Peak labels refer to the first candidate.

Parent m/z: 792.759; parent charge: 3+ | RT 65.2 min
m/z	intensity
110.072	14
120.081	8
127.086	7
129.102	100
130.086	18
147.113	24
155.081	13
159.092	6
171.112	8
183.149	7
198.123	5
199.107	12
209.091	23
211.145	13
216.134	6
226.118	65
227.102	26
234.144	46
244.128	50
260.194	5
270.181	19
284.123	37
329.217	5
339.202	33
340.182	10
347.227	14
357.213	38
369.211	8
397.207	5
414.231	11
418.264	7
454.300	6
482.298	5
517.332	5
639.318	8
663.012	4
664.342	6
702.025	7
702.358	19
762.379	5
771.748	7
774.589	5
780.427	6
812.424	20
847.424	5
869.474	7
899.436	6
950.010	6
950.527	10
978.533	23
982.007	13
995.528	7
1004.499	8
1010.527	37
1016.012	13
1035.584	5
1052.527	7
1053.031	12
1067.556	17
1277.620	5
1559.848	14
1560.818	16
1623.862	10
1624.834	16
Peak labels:
y(1)	147.113
y(2)	234.144
y(3)	347.227
y(4)	418.264
y(5)	517.332
y(14)	1623.862
y(14)++	812.424
y(17)++	982.007
y(18)++	1010.527
b(2)	244.128
b(3)	357.213
b(4)	414.231
y(1)-H2O	129.102
y(1)-NH3	130.086
y(14)-CH4SO	1559.848
y(14)-CH4SO++	780.427
y(18)-CH4SO++	978.533
b(2)-H2O	226.118
b(2)-NH3	227.102
b(3)-H2O	339.202
b(3)-NH3	340.182
b(4)-NH3	397.207
b(4)-NH3++	199.107
a(2)	216.134
a(3)	329.217
internal GP-CO	127.086
internal GP	155.081
internal LG	171.112
internal IP-CO	183.149
internal IP	211.145
internal GPE	284.123
imm. F	120.081
Top candidate: DKLGPEIPLAM(ox)DRFPYVALSK
Reliability: probable
Could also be: none found
PTMs: oxidation on M11
Elemental formula: C109H174N26O31S
Calculated mass: 2375.2559 Da
Matched intensity: 71%
Protein match: Alkaline phosphatase, placental type (ALPP, P05187)
Position in protein: 83-103
Observed mass: 2375.255 Da

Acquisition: Derived from Homo sapiens. Proteins were cut into peptides with trypsin. Instrument: Q Exactive; fragmentation: HCD.